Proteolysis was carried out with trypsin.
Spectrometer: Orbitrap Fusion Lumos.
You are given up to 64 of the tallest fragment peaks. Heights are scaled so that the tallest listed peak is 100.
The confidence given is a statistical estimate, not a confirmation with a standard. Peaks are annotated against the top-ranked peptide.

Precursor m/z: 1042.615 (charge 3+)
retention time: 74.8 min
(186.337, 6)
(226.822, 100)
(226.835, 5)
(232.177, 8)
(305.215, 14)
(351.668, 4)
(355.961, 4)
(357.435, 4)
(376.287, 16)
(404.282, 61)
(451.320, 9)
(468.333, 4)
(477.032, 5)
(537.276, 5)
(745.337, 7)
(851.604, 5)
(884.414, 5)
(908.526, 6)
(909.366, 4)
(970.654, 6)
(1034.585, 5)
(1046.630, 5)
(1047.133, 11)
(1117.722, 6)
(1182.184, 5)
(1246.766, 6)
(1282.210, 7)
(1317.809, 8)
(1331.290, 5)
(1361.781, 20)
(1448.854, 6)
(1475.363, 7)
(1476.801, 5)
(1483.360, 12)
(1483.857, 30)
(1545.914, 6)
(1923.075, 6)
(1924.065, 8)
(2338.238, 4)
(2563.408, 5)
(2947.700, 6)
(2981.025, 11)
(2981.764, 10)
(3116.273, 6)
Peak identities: 451.320 y(1) | 970.654 y(3) | 1117.722 y(4) | 1246.766 y(5) | 1317.809 y(6) | 1046.630 y(10)^2 | 1182.184 y(13)^2 | 1361.781 y(16)^2 | 404.282 b(1) | 1034.585 b(7) | 376.287 a(1) | 305.215 tag ion | 1047.133 y(10)^2 iso1
Sequences that fit:
1) (tmtpro)-VPYVGVDK(tmtpro)DNLAEFSK(tmtpro)K(tmtpro) [99%]
Chemical formula: C119[13C]28H237N25[15N]8O39; Monoisotopic mass: 3124.8279 Da; Bond coverage: 8 of 16; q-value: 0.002